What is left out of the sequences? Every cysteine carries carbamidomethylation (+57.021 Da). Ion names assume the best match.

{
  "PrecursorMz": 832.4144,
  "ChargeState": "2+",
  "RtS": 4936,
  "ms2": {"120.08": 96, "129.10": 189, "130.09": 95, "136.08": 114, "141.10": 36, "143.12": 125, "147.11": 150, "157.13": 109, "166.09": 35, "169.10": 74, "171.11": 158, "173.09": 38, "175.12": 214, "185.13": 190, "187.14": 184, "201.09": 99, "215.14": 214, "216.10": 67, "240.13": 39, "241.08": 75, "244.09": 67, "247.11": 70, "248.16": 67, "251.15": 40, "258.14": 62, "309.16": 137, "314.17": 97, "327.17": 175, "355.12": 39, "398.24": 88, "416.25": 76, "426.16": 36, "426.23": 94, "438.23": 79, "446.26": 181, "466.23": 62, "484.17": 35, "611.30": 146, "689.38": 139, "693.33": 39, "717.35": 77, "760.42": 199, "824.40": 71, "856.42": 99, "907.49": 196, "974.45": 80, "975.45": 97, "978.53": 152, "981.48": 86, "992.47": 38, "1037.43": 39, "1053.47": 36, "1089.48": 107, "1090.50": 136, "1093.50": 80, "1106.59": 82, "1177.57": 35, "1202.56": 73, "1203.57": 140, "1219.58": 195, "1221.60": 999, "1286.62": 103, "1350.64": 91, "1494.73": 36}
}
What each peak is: y13 at 1221.60; y8 at 760.42; y9 at 907.49; b2 at 185.13; y1-18 at 129.10; y10 at 978.53; y1 at 147.11; y13^2 at 611.30; y7 at 689.38; a2 at 157.13; b12 at 1089.48; internal-AE at 201.09; b3 at 314.17; b10 at 975.45; immonium F at 120.08; y1-17 at 130.09; y14 at 1350.64; y12 at 1106.59; internal-N[+0.9840]GA at 244.09; internal-GGT at 216.10; internal-AE-28 at 173.09
ID: IAEEN[+0.9840]GAAFAGGTDLVK
Confidence: high
Theoretical neutral mass: 1662.8101 Da; Share of listed intensity explained: 47%; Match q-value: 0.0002; Observed mass: 1662.814 Da

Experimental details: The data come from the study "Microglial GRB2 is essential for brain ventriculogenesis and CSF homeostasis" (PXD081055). Organism of origin: Mus musculus. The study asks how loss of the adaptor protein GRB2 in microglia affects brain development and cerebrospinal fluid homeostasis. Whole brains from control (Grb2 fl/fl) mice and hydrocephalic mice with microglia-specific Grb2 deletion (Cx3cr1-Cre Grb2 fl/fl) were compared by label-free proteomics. Recorded for this sample: material: whole brain; genotype: wild type (Grb2 fl/fl control). Peptides were produced with trypsin as the protease. Fragmentation: HCD; instrument: Q Exactive Plus.